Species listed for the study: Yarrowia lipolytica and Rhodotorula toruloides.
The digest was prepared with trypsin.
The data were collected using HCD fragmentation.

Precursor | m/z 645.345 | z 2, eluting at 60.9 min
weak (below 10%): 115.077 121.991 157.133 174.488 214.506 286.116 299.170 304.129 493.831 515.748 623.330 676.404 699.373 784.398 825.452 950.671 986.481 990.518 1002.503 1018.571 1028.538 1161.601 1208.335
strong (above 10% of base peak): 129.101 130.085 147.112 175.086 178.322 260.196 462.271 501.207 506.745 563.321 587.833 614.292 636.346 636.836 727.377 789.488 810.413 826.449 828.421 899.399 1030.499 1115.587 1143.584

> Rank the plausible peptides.
DRNDLITW[Oxidation]LK 90%

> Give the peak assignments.
y1-18 (129.101); y1-17 (130.085); y1 (147.112); y2 (260.196); int(TW[Oxidation]) (304.129); y3 (462.271); b4 (501.207); b8-18^2 (506.745); b8^2 (515.748); y4 (563.321); y9^2 (587.833); b5 (614.292); parent-18^2 (636.346); parent-17^2 (636.836); y5 (676.404); b6 (727.377); y6 (789.488); b7-18 (810.413); b7 (828.421); a8 (1002.503); y8 (1018.571); b8 (1030.499); a9 (1115.587); b9 (1143.584)

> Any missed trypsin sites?
The count is 1, after R2.